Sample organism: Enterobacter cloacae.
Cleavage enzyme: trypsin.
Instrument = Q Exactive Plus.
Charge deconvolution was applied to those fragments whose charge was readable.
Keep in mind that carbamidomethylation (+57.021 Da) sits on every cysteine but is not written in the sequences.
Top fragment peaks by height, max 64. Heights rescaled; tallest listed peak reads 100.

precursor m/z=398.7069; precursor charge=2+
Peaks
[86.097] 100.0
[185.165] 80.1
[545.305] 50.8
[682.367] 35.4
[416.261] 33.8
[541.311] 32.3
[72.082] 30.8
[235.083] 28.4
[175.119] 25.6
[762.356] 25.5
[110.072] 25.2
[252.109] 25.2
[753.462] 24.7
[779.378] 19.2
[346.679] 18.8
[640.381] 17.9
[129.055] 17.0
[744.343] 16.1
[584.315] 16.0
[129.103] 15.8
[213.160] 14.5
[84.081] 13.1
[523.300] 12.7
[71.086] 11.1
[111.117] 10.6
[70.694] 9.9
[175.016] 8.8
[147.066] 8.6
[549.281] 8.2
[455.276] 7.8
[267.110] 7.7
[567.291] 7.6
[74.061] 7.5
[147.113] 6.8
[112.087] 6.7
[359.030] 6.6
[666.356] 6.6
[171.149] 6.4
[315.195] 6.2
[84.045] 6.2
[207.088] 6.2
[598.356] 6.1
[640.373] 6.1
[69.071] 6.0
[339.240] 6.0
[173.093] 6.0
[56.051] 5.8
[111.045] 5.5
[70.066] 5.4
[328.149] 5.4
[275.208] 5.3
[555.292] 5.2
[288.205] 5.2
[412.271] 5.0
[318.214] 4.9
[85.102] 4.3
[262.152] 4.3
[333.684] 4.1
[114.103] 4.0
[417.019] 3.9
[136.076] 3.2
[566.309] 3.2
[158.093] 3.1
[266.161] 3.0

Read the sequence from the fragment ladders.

The precursor's neutral mass is 795.399 Da, given m/z 398.7069 and charge 2+.

Starting from water plus a proton (19.018), the y series reads from the C-terminus:
y1 175.119: +156.101 = R
y2 288.205: +113.086 = L/I
y? 416.261: +128.056 = a gap that fits Q, or A + G (order open)
y? 545.305: +129.044 = E
y? 682.367: +137.062 = H
The gap from the last y ion to the whole peptide (MH+) is 114.04, which corresponds to N

That gives NHE[128.056]LR; these steps do not settle the rest. L stands for leucine or isoleucine, which have the same mass.

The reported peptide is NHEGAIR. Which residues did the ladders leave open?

- GA: calculated 128.059, observed 128.056
Calculated mass 795.399 Da; observed 795.399 Da.

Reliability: 0.95
Peak annotations: imm(E-H2O) at 84.05; imm(L/I) at 86.10; imm(H) at 110.07; imm(R-NH3) at 112.09; y1-NH3 at 158.09; y1 at 175.12; b2-NH3 at 235.08; b2 at 252.11; y2 at 288.21; y4 at 416.26; y5 at 545.31; y6 at 682.37